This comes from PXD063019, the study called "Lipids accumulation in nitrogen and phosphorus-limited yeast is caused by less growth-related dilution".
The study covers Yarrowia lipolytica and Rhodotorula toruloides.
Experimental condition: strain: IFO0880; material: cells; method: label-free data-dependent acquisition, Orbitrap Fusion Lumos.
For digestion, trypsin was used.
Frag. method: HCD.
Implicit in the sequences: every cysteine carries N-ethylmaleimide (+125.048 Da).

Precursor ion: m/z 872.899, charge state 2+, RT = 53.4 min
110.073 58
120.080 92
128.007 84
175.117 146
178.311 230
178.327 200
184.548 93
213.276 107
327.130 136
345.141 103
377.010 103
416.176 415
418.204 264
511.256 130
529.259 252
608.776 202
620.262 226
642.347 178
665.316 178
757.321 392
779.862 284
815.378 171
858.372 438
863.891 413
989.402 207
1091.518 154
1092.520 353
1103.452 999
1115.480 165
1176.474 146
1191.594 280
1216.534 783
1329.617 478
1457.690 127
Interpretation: N[Deamidated]ATGALLNMTHSDENR
Estimated probability: 99%
Chemical formula: C69H113N23O28S | Share of listed intensity explained: 77% | Backbone bonds with an ion: 13 of 15 | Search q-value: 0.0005 | Precursor neutral mass: 1743.783 Da | Order not shown by the fragments: S12-D13, E14-N15
Matched peaks:
110.07,imm(H)
175.12,y1
327.13,b4-H2O
345.14,b4
416.18,b5
418.20,y3
511.26,b6-H2O
529.26,b6
608.78,y10++
620.26,y5
642.35,b7
665.32,y11++
757.32,y6
779.86,y14++
815.38,y15++
858.37,y7
863.89,precursor-H2O++
989.40,y8
1103.45,y9
1216.53,y10
1329.62,y11
1457.69,y13